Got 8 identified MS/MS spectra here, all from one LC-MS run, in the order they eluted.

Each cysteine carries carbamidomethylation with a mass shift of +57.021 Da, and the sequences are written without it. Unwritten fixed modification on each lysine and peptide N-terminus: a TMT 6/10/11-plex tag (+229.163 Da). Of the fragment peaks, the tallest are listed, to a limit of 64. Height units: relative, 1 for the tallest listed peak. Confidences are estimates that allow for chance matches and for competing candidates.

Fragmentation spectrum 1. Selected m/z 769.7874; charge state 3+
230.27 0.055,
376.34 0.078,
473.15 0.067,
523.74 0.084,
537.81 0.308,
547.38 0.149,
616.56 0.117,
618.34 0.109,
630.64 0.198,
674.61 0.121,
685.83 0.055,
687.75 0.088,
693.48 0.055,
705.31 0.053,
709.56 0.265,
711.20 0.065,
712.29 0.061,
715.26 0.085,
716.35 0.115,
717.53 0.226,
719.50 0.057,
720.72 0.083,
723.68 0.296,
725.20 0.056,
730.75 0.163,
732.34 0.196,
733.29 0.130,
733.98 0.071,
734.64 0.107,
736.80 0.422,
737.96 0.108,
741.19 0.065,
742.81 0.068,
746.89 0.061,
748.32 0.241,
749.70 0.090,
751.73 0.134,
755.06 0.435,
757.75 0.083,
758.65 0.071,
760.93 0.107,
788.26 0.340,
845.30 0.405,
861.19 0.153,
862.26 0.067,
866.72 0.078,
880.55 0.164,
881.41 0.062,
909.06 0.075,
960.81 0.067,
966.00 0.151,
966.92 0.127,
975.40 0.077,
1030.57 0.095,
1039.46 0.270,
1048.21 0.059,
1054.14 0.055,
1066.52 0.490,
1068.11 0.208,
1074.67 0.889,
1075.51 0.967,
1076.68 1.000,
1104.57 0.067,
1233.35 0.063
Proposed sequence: KKEWWENAGNK as its M+1 isotope
Confidence in the match: 0.99
Alternative assignments: none in contention
Cleavages seen: 8 of 10; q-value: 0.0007
Labelled peaks: y1 = 376.34 | b3^2+ = 537.81 | y3 = 547.38 | y4 = 618.34 | b4^2+ = 630.64 | b5^2+ = 723.68 | y5 = 732.34 | b6^2+ = 788.26 | b7^2+ = 845.30 | b8^2+ = 880.55 | b9^2+ = 909.06 | b10^2+ = 966.00

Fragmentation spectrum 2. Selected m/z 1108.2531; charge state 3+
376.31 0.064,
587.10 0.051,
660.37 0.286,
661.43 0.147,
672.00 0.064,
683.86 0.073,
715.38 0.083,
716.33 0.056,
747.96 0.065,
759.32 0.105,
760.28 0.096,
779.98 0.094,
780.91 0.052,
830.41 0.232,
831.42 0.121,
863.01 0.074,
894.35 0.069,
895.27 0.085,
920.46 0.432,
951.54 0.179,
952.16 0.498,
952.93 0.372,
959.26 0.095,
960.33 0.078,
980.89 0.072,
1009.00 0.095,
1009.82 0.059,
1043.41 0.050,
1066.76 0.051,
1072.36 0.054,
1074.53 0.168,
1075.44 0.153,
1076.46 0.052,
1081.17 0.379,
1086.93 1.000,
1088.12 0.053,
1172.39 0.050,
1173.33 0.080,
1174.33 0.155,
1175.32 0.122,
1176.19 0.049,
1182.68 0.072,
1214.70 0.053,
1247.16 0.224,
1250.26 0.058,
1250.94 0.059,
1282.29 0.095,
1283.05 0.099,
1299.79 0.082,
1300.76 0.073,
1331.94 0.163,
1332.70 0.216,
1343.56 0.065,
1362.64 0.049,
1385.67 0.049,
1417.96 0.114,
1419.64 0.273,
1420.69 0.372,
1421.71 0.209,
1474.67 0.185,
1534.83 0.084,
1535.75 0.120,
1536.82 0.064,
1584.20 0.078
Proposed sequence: QKPM(ox)NVGLSETQN(deam)GGMSQEAVGNIK as its M+1 isotope
Confidence in the match: 0.90
Alternative assignments: none in contention
Cleavages seen: 12 of 24
Labelled peaks: y1 = 376.31 | y4 = 660.37 | y4 M+1 = 661.43 | b8^2+ = 672.00 | b2 = 715.38 | y5 = 759.32 | b10^2+ = 779.98 | y6 = 830.41 | y6 M+1 = 831.42 | b12^2+ = 894.35 | b13^2+ = 952.16 | b15^2+ = 1009.00 | b16^2+ = 1074.53 | b20^2+ = 1282.29 | b21^2+ = 1331.94 | y11 = 1362.64 | y12 = 1419.64

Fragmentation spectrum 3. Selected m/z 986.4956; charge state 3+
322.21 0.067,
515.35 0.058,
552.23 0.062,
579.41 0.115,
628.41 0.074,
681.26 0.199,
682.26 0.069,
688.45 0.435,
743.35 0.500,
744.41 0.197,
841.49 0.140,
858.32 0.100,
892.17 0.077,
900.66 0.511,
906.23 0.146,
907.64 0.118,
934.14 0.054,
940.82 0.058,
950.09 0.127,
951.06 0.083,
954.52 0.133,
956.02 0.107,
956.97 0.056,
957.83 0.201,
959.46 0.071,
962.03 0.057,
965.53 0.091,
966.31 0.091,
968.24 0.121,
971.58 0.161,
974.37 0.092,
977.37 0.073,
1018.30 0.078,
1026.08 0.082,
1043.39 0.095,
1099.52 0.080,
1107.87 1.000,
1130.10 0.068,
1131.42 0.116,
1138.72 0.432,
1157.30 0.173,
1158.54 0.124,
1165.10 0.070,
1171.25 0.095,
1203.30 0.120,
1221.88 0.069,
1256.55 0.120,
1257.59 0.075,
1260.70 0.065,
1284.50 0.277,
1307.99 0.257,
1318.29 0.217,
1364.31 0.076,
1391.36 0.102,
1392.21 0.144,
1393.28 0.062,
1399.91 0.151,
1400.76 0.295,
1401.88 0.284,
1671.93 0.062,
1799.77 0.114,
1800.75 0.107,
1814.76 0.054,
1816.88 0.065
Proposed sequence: LTALDYHNPAGFNCKDETEFR as its M+1 isotope
Confidence in the match: 0.95
Alternative assignments: none in contention
Cleavages seen: 11 of 20; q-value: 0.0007
Labelled peaks: y2 = 322.21 | b3 = 515.35 | y4 = 552.23 | b8^2+ = 579.41 | b4 = 628.41 | y5 = 681.26 | y5 M+1 = 682.26 | b5 = 743.35 | b5 M+1 = 744.41 | y13^2+ = 900.66 | b6 = 906.23 | y14^2+ = 957.83 | y15^2+ = 1026.08 | b7 = 1043.39 | y16^2+ = 1107.87 | b16^2+ = 1138.72 | b8 = 1157.30 | y17^2+ = 1165.10 | b17^2+ = 1203.30 | y18^2+ = 1221.88 | y20^2+ = 1307.99 | b19^2+ = 1318.29 | b20^2+ = 1391.36 | y13 = 1799.77 | y13 M+1 = 1800.75

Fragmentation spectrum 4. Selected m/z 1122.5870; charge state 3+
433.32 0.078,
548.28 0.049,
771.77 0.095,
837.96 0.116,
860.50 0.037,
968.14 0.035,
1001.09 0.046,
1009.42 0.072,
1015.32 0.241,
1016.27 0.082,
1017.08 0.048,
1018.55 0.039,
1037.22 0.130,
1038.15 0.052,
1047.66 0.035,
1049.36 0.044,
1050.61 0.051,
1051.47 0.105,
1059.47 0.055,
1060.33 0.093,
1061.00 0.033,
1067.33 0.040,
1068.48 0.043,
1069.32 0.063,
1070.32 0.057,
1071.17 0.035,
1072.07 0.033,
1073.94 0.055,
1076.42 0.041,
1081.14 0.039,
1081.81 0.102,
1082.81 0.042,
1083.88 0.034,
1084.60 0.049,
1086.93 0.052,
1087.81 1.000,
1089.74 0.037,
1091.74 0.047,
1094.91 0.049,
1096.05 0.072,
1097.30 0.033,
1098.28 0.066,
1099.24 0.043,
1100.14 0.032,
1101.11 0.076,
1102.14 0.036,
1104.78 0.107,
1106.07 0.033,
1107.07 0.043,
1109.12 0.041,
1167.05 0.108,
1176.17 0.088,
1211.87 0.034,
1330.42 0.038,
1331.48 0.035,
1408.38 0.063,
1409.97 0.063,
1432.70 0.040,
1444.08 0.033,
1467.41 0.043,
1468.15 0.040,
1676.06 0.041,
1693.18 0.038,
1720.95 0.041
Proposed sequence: IVQTYHVNM(ox)AGTNPYTTITPQEIN(deam)GK
Confidence in the match: 0.85
Alternative assignments: something else (0.15)
Cleavages seen: 4 of 25; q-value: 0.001
Labelled peaks: y3 = 548.28 | b12-18^2+ = 771.77 | b13^2+ = 837.96 | y7 = 1015.32 | y7 M+1 = 1016.27 | b17-17^2+ or b17-18^2+ = 1060.33 | b19-18^2+ = 1167.05 | b19^2+ = 1176.17 | y10 = 1330.42

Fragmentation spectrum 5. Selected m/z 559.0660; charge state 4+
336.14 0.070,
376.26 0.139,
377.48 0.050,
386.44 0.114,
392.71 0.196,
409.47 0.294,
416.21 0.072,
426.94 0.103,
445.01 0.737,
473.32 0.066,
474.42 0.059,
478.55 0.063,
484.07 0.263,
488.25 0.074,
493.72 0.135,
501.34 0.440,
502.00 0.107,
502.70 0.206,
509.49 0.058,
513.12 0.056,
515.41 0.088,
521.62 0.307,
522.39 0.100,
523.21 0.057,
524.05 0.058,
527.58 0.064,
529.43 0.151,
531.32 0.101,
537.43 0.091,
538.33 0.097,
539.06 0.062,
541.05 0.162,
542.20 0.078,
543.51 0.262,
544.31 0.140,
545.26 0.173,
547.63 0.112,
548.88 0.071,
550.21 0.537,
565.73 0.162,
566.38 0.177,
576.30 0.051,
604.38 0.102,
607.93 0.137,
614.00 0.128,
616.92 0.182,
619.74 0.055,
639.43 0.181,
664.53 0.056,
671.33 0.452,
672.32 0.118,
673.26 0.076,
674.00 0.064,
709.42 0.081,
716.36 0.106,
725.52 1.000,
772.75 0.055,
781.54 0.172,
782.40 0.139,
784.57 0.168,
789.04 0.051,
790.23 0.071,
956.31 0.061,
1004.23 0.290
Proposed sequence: ALEQLN(deam)GFELAGRPMK
Confidence in the match: 0.95
Alternative assignments: none in contention
Cleavages seen: 9 of 15; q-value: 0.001
Labelled peaks: y1 = 376.26 | a2 = 386.44 | y5^2+ = 409.47 | y9^3+ = 426.94 | y6^2+ = 445.01 | y11^3+ = 484.07 | y7^2+ = 501.34 | a3 = 515.41 | y12^3+ = 521.62 | b3 or b8-18^2+ = 543.51 | y8^2+ = 565.73 | y3 = 604.38 | b9^2+ = 616.92 | y9^2+ = 639.43 | b10-18^2+ = 664.53 | b4 = 671.33 | b4 M+1 = 672.32 | y11^2+ = 725.52 | b5 = 784.57

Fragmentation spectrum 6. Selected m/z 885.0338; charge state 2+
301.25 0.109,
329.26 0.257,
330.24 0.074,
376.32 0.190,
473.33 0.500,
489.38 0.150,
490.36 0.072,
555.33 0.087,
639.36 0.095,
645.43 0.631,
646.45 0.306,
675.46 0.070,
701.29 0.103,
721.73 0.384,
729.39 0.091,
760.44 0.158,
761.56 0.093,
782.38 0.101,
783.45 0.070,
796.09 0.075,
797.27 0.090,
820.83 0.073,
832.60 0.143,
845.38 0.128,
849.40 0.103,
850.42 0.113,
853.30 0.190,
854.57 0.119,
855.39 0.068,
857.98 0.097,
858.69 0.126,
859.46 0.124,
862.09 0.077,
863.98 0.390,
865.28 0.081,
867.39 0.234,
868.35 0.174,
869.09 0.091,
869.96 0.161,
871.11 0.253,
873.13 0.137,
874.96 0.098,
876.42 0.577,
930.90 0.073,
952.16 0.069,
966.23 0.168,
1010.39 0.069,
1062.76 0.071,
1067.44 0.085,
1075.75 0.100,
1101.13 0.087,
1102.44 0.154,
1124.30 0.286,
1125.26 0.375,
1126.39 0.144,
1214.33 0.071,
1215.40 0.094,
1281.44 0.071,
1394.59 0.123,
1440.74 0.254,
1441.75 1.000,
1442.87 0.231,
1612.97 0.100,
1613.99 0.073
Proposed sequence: VPELNVQN(deam)GVLK
Confidence in the match: 0.98
Alternative assignments: none in contention
Cleavages seen: 7 of 11
Labelled peaks: a1 = 301.25 | b1 = 329.26 | y1 = 376.32 | y2 = 489.38 | b3 = 555.33 | y4 = 645.43 | y4 M+1 = 646.45 | y5 = 760.44 | y5 M+1 = 761.56 | b5 = 782.38 | precursor-18^2+ = 876.42 | y11 = 1440.74

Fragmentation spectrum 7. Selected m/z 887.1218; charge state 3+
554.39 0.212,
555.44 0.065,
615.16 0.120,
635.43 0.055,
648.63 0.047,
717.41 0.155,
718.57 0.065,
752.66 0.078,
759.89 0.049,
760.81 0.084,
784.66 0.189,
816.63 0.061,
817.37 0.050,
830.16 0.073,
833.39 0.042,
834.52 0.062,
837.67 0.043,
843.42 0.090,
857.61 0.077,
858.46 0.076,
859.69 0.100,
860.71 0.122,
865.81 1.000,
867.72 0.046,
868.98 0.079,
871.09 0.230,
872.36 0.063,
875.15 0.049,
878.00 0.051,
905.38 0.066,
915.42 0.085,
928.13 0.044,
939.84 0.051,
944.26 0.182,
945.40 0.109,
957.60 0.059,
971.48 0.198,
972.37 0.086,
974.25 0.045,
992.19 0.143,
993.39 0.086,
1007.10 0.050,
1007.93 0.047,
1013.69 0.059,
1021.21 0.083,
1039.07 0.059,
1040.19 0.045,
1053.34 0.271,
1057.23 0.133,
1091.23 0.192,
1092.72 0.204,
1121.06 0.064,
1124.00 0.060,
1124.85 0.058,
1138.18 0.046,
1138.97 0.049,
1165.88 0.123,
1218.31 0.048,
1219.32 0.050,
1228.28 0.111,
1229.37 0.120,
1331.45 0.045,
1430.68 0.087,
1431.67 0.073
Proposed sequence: QM(ox)ETGLSPEIVHFN(deam)LYPQPGR
Confidence in the match: 0.85
Alternative assignments: something else (0.15)
Cleavages seen: 9 of 20; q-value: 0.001
Labelled peaks: y5 = 554.39 | y5 M+1 = 555.44 | y10^2+ = 615.16 | y6 = 717.41 | y6 M+1 = 718.57 | b12^2+ = 784.66 | y14^2+ = 834.52 | y15^2+ = 878.00 | b6 = 905.38 | b14^2+ = 915.42 | y18^2+ = 1013.69 | b16^2+ = 1053.34 | b18^2+ = 1165.88 | y10 = 1229.37 | b11 = 1430.68 | b11 M+1 = 1431.67

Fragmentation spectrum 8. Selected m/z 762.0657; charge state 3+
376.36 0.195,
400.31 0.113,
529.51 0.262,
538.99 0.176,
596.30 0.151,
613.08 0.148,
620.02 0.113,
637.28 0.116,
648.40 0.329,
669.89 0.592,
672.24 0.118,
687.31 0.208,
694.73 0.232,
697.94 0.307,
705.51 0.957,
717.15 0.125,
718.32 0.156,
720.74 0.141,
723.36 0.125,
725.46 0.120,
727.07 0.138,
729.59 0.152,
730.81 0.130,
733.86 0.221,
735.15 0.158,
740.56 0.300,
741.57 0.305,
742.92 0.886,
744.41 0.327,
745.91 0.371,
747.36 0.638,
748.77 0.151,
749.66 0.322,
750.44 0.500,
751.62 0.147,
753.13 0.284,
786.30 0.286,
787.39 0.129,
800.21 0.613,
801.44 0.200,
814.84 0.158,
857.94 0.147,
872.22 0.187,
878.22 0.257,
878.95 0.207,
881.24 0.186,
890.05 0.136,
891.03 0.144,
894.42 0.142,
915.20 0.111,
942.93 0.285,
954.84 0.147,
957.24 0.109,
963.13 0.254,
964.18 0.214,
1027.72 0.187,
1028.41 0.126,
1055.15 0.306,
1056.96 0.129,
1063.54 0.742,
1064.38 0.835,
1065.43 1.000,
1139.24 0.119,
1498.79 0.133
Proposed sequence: GIEGTVPYVTTDYNFK with a sodium ion in place of a proton (+21.982 Da) (unlocalised)
Confidence in the match: 0.90
Alternative assignments: none in contention
Labelled peaks: y1 = 376.36 | b2 = 400.31 | y8^2+ = 620.02 | y3 = 637.28 | b5 = 687.31 | b12-18^2+ = 733.86 | b12^2+ = 742.92 | y10^2+ = 749.66 | b6 = 786.30 | b6 M+1 = 787.39 | y4 = 800.21 | y13^2+ = 878.22 | b14^2+ = 881.24 | y14^2+ = 942.93 | b15^2+ = 954.84 | b8-18 = 1028.41 | y7 = 1139.24 | y10 = 1498.79

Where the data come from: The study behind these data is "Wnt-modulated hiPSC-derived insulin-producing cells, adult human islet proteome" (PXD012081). Taxonomy: Homo sapiens. Experimental condition: run type: fraction series; material: hiPSC-derived pancreatic endocrine cells and adult pancreatic islets (mixed in TMT pool); extract: basic pH reversed-phase peptide fraction. The digestion used trypsin. Precursors were fragmented using CID; instrument: Orbitrap Fusion. Fragment masses are of low resolution, good to about 0.5 m/z.